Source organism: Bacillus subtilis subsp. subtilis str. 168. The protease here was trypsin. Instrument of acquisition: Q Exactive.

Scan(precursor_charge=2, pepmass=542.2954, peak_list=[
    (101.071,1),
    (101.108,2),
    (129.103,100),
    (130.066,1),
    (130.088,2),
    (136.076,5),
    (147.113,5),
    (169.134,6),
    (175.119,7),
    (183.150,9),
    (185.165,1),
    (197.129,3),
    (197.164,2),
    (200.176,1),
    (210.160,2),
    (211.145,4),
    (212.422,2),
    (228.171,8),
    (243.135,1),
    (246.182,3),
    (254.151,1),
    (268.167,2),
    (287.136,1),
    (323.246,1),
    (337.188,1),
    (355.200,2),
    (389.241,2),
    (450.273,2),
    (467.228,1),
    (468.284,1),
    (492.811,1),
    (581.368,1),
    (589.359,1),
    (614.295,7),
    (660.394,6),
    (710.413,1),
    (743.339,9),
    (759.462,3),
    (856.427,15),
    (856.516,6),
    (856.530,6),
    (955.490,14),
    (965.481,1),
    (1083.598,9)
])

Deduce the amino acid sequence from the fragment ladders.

The neutral mass of the precursor (m/z 542.2954, 2+) is 1082.576 Da.

y series from the C-terminal end, starting value H2O + H+ (19.018):
y1 175.119: +156.101 = R
y3 467.228: +292.109 = a mass that would fit E + Y
y4 614.295: +147.067 = F
y5 743.339: +129.044 = E
y6 856.427: +113.088 = L/I
y7 955.490: +99.063 = V
Step from the final y ion to the whole peptide (MH+): 128.09 = K

Combined: KVLEF(292.109 Da)R. These steps give only the mass of each gap. I and L are not distinguished.

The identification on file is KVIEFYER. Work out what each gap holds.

Gap 292.109 -> YE (292.106)
The whole peptide comes to 1082.576 Da, against 1082.576 measured.

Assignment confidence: 99%
Assignments: a1 at 101.108, Imm-Y at 136.076, y1 at 175.119, a2 at 200.176, b2-H2O at 210.160, b2-NH3 at 211.145, b2 at 228.171, y2-NH3 at 287.136, b3-H2O at 323.246, y3 at 467.228, y4 at 614.295, y5 at 743.339, y6 at 856.427, y7 at 955.490